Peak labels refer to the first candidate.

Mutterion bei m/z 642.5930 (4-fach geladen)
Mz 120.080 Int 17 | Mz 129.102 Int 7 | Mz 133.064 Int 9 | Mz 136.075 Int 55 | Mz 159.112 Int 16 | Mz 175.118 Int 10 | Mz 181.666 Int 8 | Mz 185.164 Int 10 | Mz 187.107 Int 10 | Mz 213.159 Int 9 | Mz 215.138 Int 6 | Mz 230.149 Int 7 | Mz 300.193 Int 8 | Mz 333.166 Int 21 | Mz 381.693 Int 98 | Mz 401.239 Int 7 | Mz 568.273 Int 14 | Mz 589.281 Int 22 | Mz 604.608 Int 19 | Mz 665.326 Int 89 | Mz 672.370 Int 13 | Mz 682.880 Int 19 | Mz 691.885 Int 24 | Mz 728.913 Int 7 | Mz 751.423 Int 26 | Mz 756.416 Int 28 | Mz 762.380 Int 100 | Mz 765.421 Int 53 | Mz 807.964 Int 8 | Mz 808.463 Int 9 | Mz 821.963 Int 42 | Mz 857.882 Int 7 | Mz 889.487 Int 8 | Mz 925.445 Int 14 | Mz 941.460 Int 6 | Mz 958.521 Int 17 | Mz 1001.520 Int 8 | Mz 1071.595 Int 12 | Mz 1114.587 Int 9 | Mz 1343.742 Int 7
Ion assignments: 120.080 [Imm-F]; 136.075 [Imm-Y]; 159.112 [a2]; 175.118 [y1]; 185.164 [internal VL-CO]; 187.107 [b2]; 213.159 [internal VL]; 215.138 [internal LT]; 230.149 [internal TK]; 300.193 [b3]; 333.166 [y5²⁺]; 381.693 [y6²⁺]; 401.239 [b4]; 568.273 [y4]; 665.326 [y5]; 682.880 [b13-H2O²⁺]; 691.885 [b13²⁺]; 756.416 [b14-H2O²⁺]; 762.380 [y6]; 765.421 [b14²⁺]; 821.963 [b15²⁺]; 925.445 [y7]
Proposed peptide: SVLTKPTRPDLSSFIYPPYTER - 90%
Mods: none
Precursor error: -0.1 ppm
Explained intensity: 77%
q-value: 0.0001
Organism: Mycobacterium tuberculosis
Order not shown by the fragments: S1-V2, K5-S13, Y19-E21

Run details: The sample was sourced from Mycobacterium tuberculosis H37Rv. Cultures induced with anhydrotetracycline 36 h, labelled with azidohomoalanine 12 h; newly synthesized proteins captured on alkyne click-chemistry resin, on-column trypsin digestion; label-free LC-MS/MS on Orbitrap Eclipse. The proteins were cleaved with trypsin. The experiment used Orbitrap Eclipse as its mass spectrometer.